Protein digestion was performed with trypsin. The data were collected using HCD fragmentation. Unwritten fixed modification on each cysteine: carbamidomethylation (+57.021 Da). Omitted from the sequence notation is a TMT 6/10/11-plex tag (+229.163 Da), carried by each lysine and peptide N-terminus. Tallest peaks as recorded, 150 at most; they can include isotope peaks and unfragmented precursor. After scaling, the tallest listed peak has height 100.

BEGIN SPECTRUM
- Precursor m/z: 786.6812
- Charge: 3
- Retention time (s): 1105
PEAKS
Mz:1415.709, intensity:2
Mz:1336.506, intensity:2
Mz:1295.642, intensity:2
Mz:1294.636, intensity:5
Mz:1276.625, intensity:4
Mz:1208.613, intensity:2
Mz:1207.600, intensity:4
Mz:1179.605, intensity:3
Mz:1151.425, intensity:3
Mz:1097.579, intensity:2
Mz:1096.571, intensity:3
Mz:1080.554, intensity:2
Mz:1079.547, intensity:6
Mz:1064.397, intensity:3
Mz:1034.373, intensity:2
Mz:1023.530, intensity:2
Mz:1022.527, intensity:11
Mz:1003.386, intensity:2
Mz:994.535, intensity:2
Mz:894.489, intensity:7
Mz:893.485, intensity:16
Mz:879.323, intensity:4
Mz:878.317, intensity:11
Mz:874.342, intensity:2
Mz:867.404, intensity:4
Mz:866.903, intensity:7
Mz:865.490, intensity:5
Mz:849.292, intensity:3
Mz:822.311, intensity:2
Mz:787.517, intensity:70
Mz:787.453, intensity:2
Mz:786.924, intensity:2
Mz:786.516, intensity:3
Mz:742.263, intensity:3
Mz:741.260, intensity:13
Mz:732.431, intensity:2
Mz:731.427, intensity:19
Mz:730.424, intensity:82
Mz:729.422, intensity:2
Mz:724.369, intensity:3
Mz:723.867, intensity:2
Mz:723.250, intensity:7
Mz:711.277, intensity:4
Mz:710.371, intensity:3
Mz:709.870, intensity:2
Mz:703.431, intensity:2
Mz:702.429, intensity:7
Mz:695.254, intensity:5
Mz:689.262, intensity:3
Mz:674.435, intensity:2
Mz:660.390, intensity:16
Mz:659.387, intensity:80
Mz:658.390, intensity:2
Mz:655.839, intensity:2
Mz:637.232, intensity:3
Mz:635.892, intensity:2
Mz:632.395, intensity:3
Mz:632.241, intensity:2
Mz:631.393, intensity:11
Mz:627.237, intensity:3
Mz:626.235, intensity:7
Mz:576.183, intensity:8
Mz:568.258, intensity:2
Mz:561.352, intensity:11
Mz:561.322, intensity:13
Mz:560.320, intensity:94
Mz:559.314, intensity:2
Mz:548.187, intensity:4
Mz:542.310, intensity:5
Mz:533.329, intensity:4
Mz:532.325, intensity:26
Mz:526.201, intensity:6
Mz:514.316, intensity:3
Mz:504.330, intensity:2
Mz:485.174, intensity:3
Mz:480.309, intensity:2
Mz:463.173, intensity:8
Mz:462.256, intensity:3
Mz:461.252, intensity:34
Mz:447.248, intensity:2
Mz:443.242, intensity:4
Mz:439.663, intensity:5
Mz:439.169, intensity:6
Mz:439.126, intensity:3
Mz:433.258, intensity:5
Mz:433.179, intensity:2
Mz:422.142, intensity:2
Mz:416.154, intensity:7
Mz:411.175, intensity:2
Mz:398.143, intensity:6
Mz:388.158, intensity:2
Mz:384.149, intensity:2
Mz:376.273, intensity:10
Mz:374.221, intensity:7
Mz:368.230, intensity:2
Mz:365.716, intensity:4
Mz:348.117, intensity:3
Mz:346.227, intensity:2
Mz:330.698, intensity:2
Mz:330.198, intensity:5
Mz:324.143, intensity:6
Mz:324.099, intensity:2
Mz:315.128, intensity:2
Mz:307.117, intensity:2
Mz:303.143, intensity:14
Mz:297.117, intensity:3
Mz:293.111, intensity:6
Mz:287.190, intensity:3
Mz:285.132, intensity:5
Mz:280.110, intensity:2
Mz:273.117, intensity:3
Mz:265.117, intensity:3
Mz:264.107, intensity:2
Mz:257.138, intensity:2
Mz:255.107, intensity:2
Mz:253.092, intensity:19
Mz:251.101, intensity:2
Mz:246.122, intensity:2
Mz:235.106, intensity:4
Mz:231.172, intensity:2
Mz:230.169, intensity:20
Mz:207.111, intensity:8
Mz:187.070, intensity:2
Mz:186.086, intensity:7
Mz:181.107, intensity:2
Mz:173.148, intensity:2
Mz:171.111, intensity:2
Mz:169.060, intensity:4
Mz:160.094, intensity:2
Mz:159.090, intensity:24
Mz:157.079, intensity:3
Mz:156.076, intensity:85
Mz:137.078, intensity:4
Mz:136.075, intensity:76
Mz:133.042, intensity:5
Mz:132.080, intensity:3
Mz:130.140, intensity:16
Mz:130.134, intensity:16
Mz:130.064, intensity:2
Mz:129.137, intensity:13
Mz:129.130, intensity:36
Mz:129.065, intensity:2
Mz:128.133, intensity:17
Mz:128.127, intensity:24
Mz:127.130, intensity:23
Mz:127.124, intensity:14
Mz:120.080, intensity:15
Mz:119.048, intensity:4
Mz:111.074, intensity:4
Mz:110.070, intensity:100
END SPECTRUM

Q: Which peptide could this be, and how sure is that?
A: GSSVVAYEGQSWHDYCFH
Match confidence: confident

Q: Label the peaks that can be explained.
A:
ion	m/z
Imm-H	110.07
Imm-H M+1	111.07
Imm-F	120.08
tag reporter	127.12
tag reporter	127.13
tag reporter	128.13
tag reporter	128.13
tag reporter	129.13
tag reporter	129.14
tag reporter	130.13
tag reporter	130.14
Imm-C(cam)	133.04
Imm-Y	136.08
Imm-Y M+1	137.08
y1	156.08
y1 M+1	157.08
Imm-W	159.09
Imm-W M+1	160.09
int. EG-H2O	169.06
int. VA	171.11
int. GQ	186.09
int. EG	187.07
int. AY-CO	207.11
tag ion	230.17
tag ion M+1	231.17
int. AY	235.11
int. HD	253.09
int. GQS-H2O	255.11
int. YE-CO	265.12
int. GQS	273.12
y2-H2O	285.13
b1	287.19
int. YE	293.11
int. EGQ-H2O	297.12
y2	303.14
int. EGQ	315.13
int. YC	324.10
int. WH	324.14
a2	346.23
b2	374.22
int. SWH	411.18
int. HDY	416.15
a3	433.26
int. DYC	439.13
int. WHD	439.17
y6(2+)	439.66
b3-H2O	443.24
b3	461.25
b3 M+1	462.26
y3	463.17
int. SWHD	526.20
a4	532.33
a4 M+1	533.33
b4-H2O	542.31
b4	560.32
b4 M+1	561.32
int. HDYC	576.18
y4	626.24
y4 M+1	627.24
a5	631.39
a5 M+1	632.40
b5	659.39
b5 M+1	660.39
a6	702.43
a6 M+1	703.43
y5-H2O	723.25
b6	730.42
b6 M+1	731.43
b6 M+2	732.43
y5	741.26
y5 M+1	742.26
a7	865.49
b14(2+)	866.90
b14(2+) M+1	867.40
y6	878.32
y6 M+1	879.32
b7	893.49
b7 M+1	894.49
a8	994.54
b8	1022.53
b8 M+1	1023.53
y7	1064.40
b9	1079.55
b9 M+1	1080.55
y8	1151.43
a10	1179.61
b10	1207.60
b10 M+1	1208.61
b11-H2O	1276.63
b11	1294.64
b11 M+1	1295.64
y10	1336.51

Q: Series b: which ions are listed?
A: b1, b2, b3, b4, b5, b6, b7, b8, b9, b10, b11 and b14.